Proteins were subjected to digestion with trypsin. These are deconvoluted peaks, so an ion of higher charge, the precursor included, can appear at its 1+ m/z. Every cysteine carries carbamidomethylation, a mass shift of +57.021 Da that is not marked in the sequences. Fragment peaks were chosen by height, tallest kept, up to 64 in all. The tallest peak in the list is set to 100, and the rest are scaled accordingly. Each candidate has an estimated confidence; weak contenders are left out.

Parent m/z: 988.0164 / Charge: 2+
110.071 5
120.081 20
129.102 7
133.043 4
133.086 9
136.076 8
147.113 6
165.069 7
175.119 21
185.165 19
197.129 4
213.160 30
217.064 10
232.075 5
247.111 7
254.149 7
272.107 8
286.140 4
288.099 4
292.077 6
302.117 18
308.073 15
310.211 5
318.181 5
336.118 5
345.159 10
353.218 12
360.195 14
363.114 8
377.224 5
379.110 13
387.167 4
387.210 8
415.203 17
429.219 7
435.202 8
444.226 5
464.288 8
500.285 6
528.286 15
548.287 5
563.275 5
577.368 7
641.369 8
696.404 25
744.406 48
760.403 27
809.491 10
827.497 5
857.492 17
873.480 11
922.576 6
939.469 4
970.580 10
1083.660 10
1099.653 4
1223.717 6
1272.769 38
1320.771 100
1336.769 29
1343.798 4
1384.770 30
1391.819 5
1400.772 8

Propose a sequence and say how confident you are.
1. IVM(ox)CAPGM(ox)LLLPVIMER (confidence 0.99)

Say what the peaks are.
133.043 -> immonium C(cam) | 175.119 -> y1 | 185.165 -> a2 | 213.160 -> b2 | 302.117 -> internal-PGM(ox) | 310.211 -> internal-LPV | 360.195 -> b3 | 379.110 -> internal-M(ox)CA | 415.203 -> internal-PGM(ox)L | 435.202 -> y3 | 528.286 -> internal-PGM(ox)LL | 548.287 -> y4 | 641.369 -> internal-PGM(ox)LLL | 744.406 -> y6 | 857.492 -> y7 | 970.580 -> y8 | 1083.660 -> y9 | 1223.717 -> y11-CH4SO | 1320.771 -> y12-CH4SO | 1384.770 -> y12